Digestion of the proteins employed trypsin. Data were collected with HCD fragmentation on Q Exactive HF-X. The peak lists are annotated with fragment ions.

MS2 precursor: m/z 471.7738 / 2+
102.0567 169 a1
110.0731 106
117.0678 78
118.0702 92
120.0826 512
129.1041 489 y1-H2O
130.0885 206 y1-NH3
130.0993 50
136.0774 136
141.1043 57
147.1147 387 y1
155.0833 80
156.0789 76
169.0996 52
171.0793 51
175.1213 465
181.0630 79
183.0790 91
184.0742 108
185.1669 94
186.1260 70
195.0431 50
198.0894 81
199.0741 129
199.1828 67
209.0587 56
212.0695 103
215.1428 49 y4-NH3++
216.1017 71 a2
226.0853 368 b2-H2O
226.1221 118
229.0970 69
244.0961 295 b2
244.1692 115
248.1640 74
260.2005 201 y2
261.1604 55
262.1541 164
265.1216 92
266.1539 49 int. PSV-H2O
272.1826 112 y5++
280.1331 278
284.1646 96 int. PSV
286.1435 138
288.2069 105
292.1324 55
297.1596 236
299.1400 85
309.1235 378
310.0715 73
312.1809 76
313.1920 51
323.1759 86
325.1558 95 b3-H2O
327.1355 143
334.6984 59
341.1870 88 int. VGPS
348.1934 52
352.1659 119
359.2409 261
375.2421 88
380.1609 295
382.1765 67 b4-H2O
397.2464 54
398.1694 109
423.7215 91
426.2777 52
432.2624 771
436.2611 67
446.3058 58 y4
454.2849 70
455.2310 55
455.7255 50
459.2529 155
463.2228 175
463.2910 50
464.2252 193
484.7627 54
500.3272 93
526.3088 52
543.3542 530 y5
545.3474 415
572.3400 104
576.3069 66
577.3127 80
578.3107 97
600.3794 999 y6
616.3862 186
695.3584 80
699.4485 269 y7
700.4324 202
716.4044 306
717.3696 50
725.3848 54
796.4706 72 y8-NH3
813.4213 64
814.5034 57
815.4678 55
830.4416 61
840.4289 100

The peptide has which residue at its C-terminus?
The residue is lysine (K).

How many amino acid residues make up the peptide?
It has 9 residues.

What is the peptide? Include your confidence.
1) ENVGPSVIK 0.99

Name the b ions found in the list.
b2.

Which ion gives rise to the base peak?
For m/z 600.3794, the assignment is y6: the last 6 residues (GPSVIK), charge 1+.

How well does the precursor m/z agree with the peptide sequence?
Calculated m/z 471.7664 implies an error of +15.7 ppm.

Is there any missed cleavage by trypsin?
No missed cleavages.